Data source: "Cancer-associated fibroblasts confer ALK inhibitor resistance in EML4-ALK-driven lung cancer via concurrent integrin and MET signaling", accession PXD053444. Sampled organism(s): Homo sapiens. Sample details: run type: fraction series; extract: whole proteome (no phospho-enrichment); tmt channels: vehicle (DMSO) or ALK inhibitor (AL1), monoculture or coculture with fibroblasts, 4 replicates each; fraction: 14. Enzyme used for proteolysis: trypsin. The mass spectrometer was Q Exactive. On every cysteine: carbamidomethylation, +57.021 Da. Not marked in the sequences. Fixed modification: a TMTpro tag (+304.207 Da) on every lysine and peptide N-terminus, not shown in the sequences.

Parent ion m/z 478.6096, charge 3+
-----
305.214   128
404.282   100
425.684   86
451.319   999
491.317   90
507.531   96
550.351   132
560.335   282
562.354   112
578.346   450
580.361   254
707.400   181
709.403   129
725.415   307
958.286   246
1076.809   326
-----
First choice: VSSFEEK (prob. 0.99)
Elemental formula: C52[13C]14H106N10[15N]4O20
Monoisotopic mass: 1432.8059 Da
Error: +0.8 ppm
Intensity explained: 81%
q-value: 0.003
Taxon: Homo sapiens
Precursor neutral mass: 1432.807 Da
Peak identities: 451.319 = y1; 578.346 = b3; 725.415 = b4; 560.335 = b3-H2O; 580.361 = y2; 707.400 = b4-H2O; 550.351 = a3; 709.403 = y3; 305.214 = cleaved tag; 562.354 = y2-H2O; 404.282 = b1; 491.317 = b2